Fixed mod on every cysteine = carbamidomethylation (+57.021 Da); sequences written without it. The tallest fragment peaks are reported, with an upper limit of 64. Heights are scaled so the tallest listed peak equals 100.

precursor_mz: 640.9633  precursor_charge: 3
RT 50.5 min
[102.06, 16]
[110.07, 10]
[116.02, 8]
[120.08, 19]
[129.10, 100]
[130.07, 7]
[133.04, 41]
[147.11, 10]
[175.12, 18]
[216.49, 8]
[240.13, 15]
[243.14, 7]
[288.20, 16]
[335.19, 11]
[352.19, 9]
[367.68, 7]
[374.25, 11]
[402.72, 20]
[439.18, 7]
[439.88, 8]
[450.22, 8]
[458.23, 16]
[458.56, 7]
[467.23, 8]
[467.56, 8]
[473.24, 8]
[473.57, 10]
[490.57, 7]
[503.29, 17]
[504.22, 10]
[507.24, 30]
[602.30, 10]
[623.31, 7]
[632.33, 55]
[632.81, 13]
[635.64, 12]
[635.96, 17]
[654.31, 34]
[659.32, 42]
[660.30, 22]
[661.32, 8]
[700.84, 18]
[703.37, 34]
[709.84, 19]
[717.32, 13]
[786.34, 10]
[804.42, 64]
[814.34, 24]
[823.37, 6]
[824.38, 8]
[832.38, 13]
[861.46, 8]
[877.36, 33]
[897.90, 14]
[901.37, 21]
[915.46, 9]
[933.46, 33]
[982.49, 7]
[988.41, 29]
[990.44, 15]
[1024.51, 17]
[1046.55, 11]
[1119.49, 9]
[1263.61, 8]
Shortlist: {"KM(+15.99)ED(-18.01)GVGCLETAEEAKR": "50%", "KM(+15.99)E(-18.01)DGVGCLETAEEAKR": "35%"}
From protein: Myosin-9 (Myh9, Q8VDD5)
Protein positions: 1372-1388
Neutral mass: 1919.868 Da
Marked peaks (best match): 175.12 y1 | 374.25 y3 | 503.29 y4 | 703.37 y6 | 352.19 y6^2 | 804.42 y7 | 402.72 y7^2 | 933.46 y8 | 467.23 y8^2 | 1046.55 y9 | 1263.61 y11 | 823.37 y15^2 | 915.46 y8-H2O | 458.23 y8-H2O^2 | 504.22 int(CLET) | 102.06 Imm-E | 133.04 Imm-C(cam)

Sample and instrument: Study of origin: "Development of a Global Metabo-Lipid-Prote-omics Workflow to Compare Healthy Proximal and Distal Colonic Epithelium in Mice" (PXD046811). The sample is from Mus musculus. Sample details: genotype: wild type; health: healthy. Protein digestion was performed with trypsin. The spectra come from Q Exactive HF-X, and fragmentation was by HCD.